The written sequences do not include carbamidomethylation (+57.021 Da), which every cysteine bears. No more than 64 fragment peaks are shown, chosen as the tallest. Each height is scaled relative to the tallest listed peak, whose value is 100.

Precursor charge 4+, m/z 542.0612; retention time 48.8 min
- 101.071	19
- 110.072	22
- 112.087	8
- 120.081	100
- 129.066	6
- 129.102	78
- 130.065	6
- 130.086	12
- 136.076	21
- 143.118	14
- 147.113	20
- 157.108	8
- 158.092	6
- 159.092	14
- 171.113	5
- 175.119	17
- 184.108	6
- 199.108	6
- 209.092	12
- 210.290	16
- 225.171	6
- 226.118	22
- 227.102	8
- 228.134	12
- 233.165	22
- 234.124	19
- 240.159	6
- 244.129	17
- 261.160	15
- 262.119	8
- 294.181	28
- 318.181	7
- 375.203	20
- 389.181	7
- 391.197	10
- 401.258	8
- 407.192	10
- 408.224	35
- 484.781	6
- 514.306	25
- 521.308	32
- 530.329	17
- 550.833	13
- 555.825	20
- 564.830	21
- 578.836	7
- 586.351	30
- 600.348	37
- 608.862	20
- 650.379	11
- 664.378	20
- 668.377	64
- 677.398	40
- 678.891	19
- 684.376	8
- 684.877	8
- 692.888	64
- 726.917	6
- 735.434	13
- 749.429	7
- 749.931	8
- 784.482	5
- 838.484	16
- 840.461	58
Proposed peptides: {"RLVYLRPETAQGIFINFK": "near certain"}
Mods: none
Monoisotopic mass: 2164.2157 Da
Share of listed intensity explained: 65%
Cleavages seen: 11 of 17
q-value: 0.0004
Neutral mass: 2164.216 Da
Stretches of unproven order: R1-R6, P7-E8
Identified fragments:
mz,ion
101.071,Q immonium
112.087,R-NH3 immonium
120.081,F immonium
129.102,y1-H2O
130.086,y1-NH3
136.076,Y immonium
143.118,internal GI-CO
147.113,y1
171.113,internal GI
199.108,internal PE-CO
209.092,internal PE-H2O
227.102,internal PE
228.134,internal IN
234.124,internal NF-CO
261.160,y4^2
262.119,internal NF
294.181,y2
318.181,internal GIF
375.203,internal FIN
391.197,y3-NH3
401.258,b6^2
408.224,y3
514.306,b8^2
521.308,y4
555.825,b9-H2O^2
564.830,b9^2
600.348,b10^2
664.378,b11^2
668.377,y5
684.376,b12-NH3^2
684.877,b12-NH3^2+i
692.888,b12^2
749.429,b13^2
749.931,b13^2+i
784.482,b6-NH3
838.484,y7

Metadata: Digestion protease: trypsin. Which instrument? Q Exactive.